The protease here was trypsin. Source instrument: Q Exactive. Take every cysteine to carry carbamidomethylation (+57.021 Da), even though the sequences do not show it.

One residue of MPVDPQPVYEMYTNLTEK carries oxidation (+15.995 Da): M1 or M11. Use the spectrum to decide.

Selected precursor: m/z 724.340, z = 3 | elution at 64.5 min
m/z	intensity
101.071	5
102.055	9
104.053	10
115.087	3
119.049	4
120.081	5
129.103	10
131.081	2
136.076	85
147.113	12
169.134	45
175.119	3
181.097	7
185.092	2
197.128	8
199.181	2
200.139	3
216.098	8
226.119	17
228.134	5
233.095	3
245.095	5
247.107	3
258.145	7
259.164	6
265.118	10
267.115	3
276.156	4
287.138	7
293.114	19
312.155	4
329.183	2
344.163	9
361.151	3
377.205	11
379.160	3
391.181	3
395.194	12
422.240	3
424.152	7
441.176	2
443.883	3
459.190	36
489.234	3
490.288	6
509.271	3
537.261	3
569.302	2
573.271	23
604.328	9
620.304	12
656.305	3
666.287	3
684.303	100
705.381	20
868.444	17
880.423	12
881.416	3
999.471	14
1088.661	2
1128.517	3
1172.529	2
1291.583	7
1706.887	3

Modification at M1 explains b4 at 459.190, b6 at 684.303 and y8 at 999.471; modification at M11 does not. The modification is assigned to M1: M[Oxidation]PVDPQPVYEMYTNLTEK.

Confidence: 99%
Assigned peaks:
- 101.071: imm(Q)
- 102.055: imm(E)
- 104.053: imm(M)
- 129.103: y1-H2O
- 136.076: imm(Y)
- 147.113: y1
- 169.134: internal PV-CO
- 181.097: b2-CH4SO
- 197.128: internal PV
- 200.139: internal NL-CO
- 216.098: internal TN
- 226.119: internal PQ
- 228.134: internal NL
- 245.095: b2
- 247.107: internal YT-H2O
- 258.145: y2-H2O
- 265.118: internal YT
- 276.156: y2
- 293.114: internal YE
- 312.155: internal PVD
- 329.183: internal TNL
- 344.163: b3
- 361.151: internal YTN-H2O
- 377.205: y3
- 379.160: internal YTN
- 395.194: b4-CH4SO
- 422.240: internal PQPV
- 424.152: internal YEM
- 441.176: b4-H2O
- 459.190: b4
- 489.234: internal PVYE
- 490.288: y4
- 604.328: y5
- 620.304: b6-CH4SO
- 656.305: a6
- 666.287: b6-H2O
- 684.303: b6
- 705.381: y6
- 868.444: y7
- 880.423: b8
- 999.471: y8
- 1128.517: y9
- 1172.529: b10
- 1291.583: y10